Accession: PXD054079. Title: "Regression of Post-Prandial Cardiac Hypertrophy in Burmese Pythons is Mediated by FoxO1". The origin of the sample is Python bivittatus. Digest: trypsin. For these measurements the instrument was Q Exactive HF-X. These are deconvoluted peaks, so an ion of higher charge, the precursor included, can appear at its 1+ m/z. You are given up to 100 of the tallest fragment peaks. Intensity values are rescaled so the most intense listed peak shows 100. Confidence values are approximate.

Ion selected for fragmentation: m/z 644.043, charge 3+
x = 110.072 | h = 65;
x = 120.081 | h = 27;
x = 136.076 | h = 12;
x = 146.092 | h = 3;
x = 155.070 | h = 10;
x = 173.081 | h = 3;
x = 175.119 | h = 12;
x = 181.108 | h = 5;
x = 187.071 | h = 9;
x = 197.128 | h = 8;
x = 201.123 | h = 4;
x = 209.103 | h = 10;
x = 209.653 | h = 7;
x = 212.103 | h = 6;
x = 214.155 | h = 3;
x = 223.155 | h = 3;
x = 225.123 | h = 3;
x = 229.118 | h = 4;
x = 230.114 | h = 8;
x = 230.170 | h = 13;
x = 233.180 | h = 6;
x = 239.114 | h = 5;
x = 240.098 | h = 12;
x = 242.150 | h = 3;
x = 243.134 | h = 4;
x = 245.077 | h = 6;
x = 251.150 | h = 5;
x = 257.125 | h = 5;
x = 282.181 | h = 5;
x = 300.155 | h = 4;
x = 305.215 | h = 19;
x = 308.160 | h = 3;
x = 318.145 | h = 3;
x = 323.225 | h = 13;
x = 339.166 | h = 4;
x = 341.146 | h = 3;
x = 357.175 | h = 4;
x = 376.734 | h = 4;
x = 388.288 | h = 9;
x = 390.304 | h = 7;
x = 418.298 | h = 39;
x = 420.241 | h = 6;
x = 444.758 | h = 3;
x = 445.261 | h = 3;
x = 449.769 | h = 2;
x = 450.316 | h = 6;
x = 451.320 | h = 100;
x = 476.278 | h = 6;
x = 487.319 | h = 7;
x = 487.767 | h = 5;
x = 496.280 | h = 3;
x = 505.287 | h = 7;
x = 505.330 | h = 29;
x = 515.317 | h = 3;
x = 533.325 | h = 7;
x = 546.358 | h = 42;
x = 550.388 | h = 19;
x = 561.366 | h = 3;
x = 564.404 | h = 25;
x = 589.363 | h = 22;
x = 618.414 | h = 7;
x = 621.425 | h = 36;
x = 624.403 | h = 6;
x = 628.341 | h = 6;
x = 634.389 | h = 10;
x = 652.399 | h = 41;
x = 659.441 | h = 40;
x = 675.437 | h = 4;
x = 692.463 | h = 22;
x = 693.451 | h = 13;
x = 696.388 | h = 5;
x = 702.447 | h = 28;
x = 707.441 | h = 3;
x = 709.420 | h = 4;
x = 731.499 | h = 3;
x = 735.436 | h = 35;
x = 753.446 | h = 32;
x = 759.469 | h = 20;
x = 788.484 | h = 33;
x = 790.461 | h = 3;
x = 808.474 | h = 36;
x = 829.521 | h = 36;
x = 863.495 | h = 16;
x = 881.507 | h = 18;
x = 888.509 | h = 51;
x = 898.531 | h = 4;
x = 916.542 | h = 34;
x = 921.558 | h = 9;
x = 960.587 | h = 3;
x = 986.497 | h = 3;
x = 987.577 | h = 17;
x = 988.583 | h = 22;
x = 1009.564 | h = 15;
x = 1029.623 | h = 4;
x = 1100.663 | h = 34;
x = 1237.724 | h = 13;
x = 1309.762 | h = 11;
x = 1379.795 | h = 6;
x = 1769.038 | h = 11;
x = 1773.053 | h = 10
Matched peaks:
ion	m/z
imm F	120.08
intact tag	305.22
internal-QID	357.18
a1	390.30
b1	418.30
y1	451.32
b2-H2O	487.32
b2	505.33
y2	564.40
a3	624.40
b3-H2O	634.39
b3	652.40
y3-H2O	675.44
y3	693.45
b4-H2O	735.44
b4	753.45
y4-H2O	790.46
y4	808.47
b5-H2O	863.50
b5	881.51
y5	921.56
b6	1009.56
Assignment: (+304.21)-LSFTQQIDELK(+304.21) [confident]
Modified residues: a TMTpro tag on the N-terminus and a TMTpro tag on K11 | Chemical formula: C75[13C]14H146N16[15N]4O26 | Theoretical neutral mass: 1929.1068 Da | Share of listed intensity explained: 36% | Bond coverage: 10 of 10 | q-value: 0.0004 | Observed mass: 1929.107 Da | Order taken from the database: none